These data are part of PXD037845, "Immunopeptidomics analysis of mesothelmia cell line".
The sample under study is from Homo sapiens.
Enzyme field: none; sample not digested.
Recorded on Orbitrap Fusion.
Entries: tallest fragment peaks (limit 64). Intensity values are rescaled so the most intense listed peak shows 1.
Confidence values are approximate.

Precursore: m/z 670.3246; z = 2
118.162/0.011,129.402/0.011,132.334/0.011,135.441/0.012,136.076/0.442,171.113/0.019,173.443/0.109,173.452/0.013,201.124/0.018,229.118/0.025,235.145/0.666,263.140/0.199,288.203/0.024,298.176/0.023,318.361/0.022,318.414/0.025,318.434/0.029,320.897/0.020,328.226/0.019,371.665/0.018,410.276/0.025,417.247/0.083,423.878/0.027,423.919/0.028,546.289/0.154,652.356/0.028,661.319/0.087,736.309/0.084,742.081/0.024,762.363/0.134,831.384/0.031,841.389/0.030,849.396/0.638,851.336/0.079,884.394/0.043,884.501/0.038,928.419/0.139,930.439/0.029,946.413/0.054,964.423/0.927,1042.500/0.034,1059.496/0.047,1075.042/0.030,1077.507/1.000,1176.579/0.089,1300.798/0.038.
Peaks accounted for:
288.203 → y2 +RL
417.247 → y3 +E
546.289 → y4 +E
661.319 → y5 +D
762.363 → y6 +T
849.396 → y7 +S
964.423 → y8 +D
1077.507 → y9 +I
1176.579 → y10 +V
263.140 → b2 +YV
831.384 → y7-18
946.413 → y8-18
1059.496 → y9-18
235.145 → a2
201.124 → int. ID-28
229.118 → int. ID
136.076 → imm Y
Possible sequences:
1. YVIDSTDEERL	0.99
Mods: none; Elemental formula: C57H90N14O23; Explained intensity: 82%; Bonds covered: 9 of 10; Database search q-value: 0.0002; Protein: ADP-ribosylation factor-related protein 1 (ARFRP1, Q13795); Species: Homo sapiens; Observed mass: 1338.635 Da; Stretches of unproven order: R10-L11